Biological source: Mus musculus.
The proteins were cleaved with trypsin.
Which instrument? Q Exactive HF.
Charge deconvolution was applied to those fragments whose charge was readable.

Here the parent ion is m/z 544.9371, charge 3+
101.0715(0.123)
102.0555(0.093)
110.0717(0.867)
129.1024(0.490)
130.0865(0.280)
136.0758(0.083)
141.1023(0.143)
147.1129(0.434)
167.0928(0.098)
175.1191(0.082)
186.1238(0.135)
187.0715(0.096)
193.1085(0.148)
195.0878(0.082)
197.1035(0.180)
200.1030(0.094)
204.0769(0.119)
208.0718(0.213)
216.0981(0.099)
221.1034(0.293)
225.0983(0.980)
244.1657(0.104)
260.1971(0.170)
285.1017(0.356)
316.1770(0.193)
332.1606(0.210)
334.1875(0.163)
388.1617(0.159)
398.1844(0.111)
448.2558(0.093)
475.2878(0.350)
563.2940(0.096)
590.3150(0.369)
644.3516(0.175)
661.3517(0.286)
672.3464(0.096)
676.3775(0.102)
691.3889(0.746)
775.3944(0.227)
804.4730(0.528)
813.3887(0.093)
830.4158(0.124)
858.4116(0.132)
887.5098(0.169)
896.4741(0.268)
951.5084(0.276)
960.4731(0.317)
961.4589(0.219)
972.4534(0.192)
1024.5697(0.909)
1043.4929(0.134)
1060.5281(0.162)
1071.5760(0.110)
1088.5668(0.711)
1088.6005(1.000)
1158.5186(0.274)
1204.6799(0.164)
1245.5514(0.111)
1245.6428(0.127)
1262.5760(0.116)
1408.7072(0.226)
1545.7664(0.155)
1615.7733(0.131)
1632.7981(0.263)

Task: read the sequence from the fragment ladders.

Precursor m/z 544.9371 at 3+ works out to 1631.789 Da neutral mass.

From the C-terminus, the y series, with water plus one proton (19.018) as its origin:
y1 147.1129: +128.0951 = K
y2 260.1971: +113.0842 = L/I
y4 475.2878: +215.0907 = a gap that could be N + T, or Q + S
y5 590.3150: +115.0272 = D
y6 661.3517: +71.0367 = A
y7 775.3944: +114.0427 = N
y? 961.4589: +186.0645 = a gap that could be W, or A + D, or E + G
y? 1060.5281: +99.0692 = V
y? 1245.6428: +185.1147 = K(+57.02)
y? 1408.7072: +163.0644 = Y
y? 1545.7664: +137.0592 = H
From the last y ion up to MH+: 87.03 = S

b ladder as read from the N-terminus, with a proton (1.007) as the base:
b2 225.0983: +224.0910 = a gap that could be H + S
b3 388.1617: +163.0634 = Y
b5 672.3464: +284.1847 = a gap that could be K + R
b? 858.4116: +186.0652 = a gap that could be W, or A + D, or E + G
b? 972.4534: +114.0418 = N
b? 1043.4929: +71.0395 = A
b? 1158.5186: +115.0257 = D
b? 1245.5514: +87.0328 = S
Beyond the last b ion, up to the whole peptide (MH+, less water): 369.23 = residues not identified by this step

Given the precursor mass, the b ion at 1245.5514 and the y ion at 260.1971 break bonds that are 128.06 apart: Q

Combined: SHYK[+57.0215]V[gap 186.0652]NADSQLK. These steps give only the mass of each gap. I and L are not distinguished.

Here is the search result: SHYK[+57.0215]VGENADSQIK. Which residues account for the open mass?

186.0652: GE, 186.064 by calculation
Total: 1631.790 Da calculated, 1631.789 Da from the precursor.

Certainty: high, 90%
Annotation: 101.07: imm Q, 102.06: imm E, 110.07: imm H, 129.10: y1-H2O, 130.09: y1-NH3, 136.08: imm Y, 147.11: y1, 197.10: a2, 225.10: b2, 260.20: y2, 388.16: b3, 448.26: YK[+57.0215]V internal, 475.29: y4, 590.32: y5, 644.35: a5, 661.35: y6, 672.35: b5, 775.39: y7, 830.42: a7, 858.41: b7, 961.46: y9, 972.45: b8, 1043.49: b9, 1060.53: y10, 1158.52: b10, 1245.55: b11, 1245.64: y11, 1408.71: y12, 1545.77: y13, 1632.80: precursor